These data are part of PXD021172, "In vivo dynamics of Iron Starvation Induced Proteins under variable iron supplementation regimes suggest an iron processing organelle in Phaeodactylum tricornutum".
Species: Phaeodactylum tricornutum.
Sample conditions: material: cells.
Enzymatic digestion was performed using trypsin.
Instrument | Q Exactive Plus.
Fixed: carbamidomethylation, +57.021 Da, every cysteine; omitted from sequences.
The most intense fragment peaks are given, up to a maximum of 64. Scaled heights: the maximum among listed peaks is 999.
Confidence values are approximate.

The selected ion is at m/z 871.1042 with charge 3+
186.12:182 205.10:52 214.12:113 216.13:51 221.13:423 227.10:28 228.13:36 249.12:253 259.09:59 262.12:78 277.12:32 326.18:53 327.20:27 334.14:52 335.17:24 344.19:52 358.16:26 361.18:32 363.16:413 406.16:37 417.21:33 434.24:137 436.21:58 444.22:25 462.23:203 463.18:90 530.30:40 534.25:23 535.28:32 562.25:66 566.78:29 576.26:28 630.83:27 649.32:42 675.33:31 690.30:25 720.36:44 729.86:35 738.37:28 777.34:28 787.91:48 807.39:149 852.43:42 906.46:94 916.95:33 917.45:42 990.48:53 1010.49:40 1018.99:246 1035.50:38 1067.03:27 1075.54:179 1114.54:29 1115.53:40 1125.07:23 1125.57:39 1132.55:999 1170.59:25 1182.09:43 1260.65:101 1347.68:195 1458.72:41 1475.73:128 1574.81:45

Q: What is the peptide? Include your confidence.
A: TFNVIGFEEVQSKPEVSANVSSSR (prob. 0.99)

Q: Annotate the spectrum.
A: 436.21: y4 | 535.28: y5 | 649.32: y6 | 720.36: y7 | 807.39: y8 | 906.46: y9 | 1035.50: y10 | 1132.55: y11 | 566.78: y11(2+) | 1260.65: y12 | 630.83: y12(2+) | 1347.68: y13 | 1475.73: y14 | 738.37: y14(2+) | 1574.81: y15 | 787.91: y15(2+) | 852.43: y16(2+) | 916.95: y17(2+) | 990.48: y18(2+) | 1018.99: y19(2+) | 1075.54: y20(2+) | 1125.07: y21(2+) | 1182.09: y22(2+) | 249.12: b2 | 363.16: b3 | 462.23: b4 | 1114.54: y11-18 | 1115.53: y11-17 | 1458.72: y14-17 | 729.86: y14-17(2+) | 1010.49: y19-17(2+) | 1067.03: y20-17(2+) | 444.22: b4-18 | 221.13: a2 | 335.17: a3 | 434.24: a4 | 186.12: NV-28 internal | 205.10: GF internal | 214.12: NV internal | 216.13: SK internal | 227.10: PE internal | 228.13: VQ internal | 259.09: EE internal | 262.12: FN internal | 277.12: FE internal | 326.18: QSK-18 internal | 327.20: NVI internal | 334.14: GFE internal | 344.19: QSK internal | 358.16: EEV internal | 361.18: FNV internal | 406.16: FEE internal | 463.18: GFEE internal | 917.45: y17(2+) iso1 | 1125.57: y21(2+) iso1

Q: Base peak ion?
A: m/z 1132.55 = y11; the last 11 residues (PEVSANVSSSR), charge 1+.